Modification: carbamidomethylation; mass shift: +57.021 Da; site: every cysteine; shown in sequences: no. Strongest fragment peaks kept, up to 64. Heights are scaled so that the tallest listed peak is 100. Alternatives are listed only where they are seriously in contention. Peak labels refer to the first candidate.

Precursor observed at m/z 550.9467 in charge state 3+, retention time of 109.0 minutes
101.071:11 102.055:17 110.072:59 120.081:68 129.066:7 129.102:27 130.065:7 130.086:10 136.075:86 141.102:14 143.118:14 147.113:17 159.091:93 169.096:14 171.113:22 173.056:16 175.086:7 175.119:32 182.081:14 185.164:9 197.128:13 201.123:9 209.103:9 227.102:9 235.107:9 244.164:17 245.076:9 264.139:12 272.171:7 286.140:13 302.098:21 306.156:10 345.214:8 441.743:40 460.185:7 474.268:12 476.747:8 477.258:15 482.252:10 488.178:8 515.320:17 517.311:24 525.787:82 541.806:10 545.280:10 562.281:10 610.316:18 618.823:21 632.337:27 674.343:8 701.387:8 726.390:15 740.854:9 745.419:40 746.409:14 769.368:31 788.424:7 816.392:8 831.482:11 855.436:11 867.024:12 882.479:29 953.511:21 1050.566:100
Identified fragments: {"y1 +R": 175.119, "y4 +QLT": 517.311, "y5 +D": 632.337, "y6 +L": 745.419, "y7 +H": 882.479, "y7^2+": 441.743, "y8 +A": 953.511, "y8^2+": 477.258, "y9 +P": 1050.566, "y9^2+": 525.787, "y10^2+ +W": 618.823, "y12^2+ +DE": 740.854, "y13^2+ +G": 769.368, "b2 +IG": 171.113, "b3 +D": 286.140, "y10-NH3^2+": 610.316, "y11-H2O^2+": 674.343, "a2": 143.118, "internal-PA-CO": 141.102, "internal-PA": 169.096, "internal-GD": 173.056, "internal-AH": 209.103, "internal-DE": 245.076, "internal-GDE": 302.098, "internal-PAH": 306.156, "internal-GDEW": 488.178, "imm(Q)": 101.071, "imm(E)": 102.055, "imm(H)": 110.072, "imm(W)": 159.091}
Candidate: IGDEWPAHLDQLTR
Probability correct: 0.99
Formula: C73H111N21O23
Mass error: +1.3 ppm
Explained intensity: 62%
Bonds covered: 11 of 13
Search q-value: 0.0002
From protein: Alpha-1,4 glucan phosphorylase (AaeL_AAEL000703, A0A1S4EWM7)
Protein's organism: Aedes aegypti

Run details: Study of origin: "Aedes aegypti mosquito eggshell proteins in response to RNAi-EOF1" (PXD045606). The sample derives from Aedes aegypti aegypti. Sample conditions: material: eggshell from mature ovarian follicles; extract: 6 M guanidine hydrochloride extraction, gel band; time: 4 days after blood meal. Protease used: trypsin. Measurements were performed with Q Exactive Plus as the instrument.